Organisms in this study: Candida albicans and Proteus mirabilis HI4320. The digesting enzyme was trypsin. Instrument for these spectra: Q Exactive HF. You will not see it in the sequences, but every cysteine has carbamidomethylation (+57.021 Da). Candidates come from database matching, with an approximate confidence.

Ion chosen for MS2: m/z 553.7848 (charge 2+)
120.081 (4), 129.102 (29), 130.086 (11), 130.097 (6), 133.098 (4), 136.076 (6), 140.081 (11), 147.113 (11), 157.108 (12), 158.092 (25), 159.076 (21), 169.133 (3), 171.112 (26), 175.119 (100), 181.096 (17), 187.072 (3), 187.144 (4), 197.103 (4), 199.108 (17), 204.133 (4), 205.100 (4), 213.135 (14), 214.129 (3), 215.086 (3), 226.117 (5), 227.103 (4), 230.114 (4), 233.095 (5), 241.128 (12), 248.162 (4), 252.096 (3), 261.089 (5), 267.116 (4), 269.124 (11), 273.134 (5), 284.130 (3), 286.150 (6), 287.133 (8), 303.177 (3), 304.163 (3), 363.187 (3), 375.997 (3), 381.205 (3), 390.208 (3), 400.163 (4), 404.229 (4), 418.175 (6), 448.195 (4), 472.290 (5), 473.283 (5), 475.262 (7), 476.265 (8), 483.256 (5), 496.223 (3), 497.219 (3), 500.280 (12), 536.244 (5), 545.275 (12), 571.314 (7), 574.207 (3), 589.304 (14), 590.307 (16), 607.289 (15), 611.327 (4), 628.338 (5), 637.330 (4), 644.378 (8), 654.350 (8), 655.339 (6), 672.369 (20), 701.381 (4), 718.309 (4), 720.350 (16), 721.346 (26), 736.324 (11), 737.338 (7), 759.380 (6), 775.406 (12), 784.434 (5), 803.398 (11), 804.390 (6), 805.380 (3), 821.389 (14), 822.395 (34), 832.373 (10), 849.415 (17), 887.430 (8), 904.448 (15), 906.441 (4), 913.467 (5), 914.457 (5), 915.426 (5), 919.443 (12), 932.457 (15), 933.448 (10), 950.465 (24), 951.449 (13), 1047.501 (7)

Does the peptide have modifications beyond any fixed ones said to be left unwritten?
No reportable modification.

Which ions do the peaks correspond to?
175.119 = y1+ | 304.163 = y2+ | 536.244 = y4+ | 607.289 = y5+ | 736.324 = y6+ | 849.415 = y7+ | 950.465 = y8+ | 500.280 = b4+ | 571.314 = b5+ | 672.369 = b6+ | 803.398 = b7+ | 932.457 = b8+ | 157.108 = y1-H2O+ | 158.092 = y1-NH3+ | 286.150 = y2-H2O+ | 287.133 = y2-NH3+ | 418.175 = y3-NH3+ | 718.309 = y6-H2O+ | 832.373 = y7-NH3+ | 933.448 = y8-NH3+ | 241.128 = b2-NH3+ | 483.256 = b4-NH3+ | 654.350 = b6-H2O+ | 655.339 = b6-NH3+ | 914.457 = b8-H2O+ | 915.426 = b8-NH3+ | 472.290 = a4+ | 545.275 = precursor-NH3++

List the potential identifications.
RTIEATMER (confident)
Probably mixed in: DAPTMNATQR, 2+, precursor 552.76. Ions: 187.072 = b2+ | 303.177 = y2+ | 475.262 = y4+ | 589.304 = y5+ | 720.350 = y6+ | 821.389 = y7+